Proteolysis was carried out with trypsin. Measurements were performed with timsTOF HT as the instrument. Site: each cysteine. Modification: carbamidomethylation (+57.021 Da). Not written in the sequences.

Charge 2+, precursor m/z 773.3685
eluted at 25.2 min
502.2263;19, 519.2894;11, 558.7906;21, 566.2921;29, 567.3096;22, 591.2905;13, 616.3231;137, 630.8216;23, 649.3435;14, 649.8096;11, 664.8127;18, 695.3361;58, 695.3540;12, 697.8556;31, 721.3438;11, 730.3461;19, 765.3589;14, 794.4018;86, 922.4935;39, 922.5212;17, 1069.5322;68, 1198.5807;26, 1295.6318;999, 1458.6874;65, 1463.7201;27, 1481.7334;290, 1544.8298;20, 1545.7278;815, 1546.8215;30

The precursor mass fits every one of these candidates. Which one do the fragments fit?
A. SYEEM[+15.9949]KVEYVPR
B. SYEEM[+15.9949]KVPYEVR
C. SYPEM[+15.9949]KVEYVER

Option C, SYPEM[+15.9949]KVEYVER. Per candidate, the matched b and y ions number 2 for A, 3 for B and 8 for C.

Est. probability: 0.99
Fragment matches: 566.2921 = y4 | 695.3361 = y5 | 721.3438 = y11-NH3++ | 730.3461 = int PEM[+15.9949]KVE | 794.4018 = y6 | 922.4935 = y7 | 1069.5322 = y8 | 1198.5807 = y9 | 1295.6318 = y10 | 1458.6874 = y11 | 1545.7278 = precursor